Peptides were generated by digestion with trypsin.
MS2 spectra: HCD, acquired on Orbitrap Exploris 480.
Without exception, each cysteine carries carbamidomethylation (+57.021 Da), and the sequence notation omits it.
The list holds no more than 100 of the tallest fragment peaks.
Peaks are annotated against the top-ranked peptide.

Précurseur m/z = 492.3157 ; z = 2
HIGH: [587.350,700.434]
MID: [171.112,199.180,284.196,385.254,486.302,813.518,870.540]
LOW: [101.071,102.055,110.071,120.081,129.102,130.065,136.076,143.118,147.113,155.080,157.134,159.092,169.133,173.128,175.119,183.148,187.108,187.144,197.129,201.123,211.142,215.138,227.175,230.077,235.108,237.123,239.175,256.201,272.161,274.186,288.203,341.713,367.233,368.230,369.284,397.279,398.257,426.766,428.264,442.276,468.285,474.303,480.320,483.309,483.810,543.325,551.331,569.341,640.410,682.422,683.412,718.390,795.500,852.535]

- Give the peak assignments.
  a2 (143.118); b2 (171.112); y1 (175.119); int(PL-CO) (183.148); int(LT-CO) (187.144); int(LT-H2O) (197.129); int(LL-CO) (199.180); int(PL) (211.142); int(LT) (215.138); int(LL) (227.175); a3 (256.201); b3 (284.196); y2 (288.203); y6-H2O^2 (341.713); y3-NH3 (368.230); a4 (369.284); y3 (385.254); b4 (397.279); y7-H2O^2 (398.257); y8-H2O^2 (426.766); b5-H2O (480.320); precursor-H2O^2 (483.309); precursor-H2O^2+i (483.810); y4 (486.302); y5-H2O (569.341); y5 (587.350); y6-H2O (682.422); y6-NH3 (683.412); y6 (700.434); y7-H2O (795.500); y7 (813.518); y8-H2O (852.535); y8 (870.540)

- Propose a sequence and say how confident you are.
  LGLLTTPLR 99%

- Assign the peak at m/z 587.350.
  For m/z 587.350, the assignment is y5: the last 5 residues (TTPLR), charge 1+.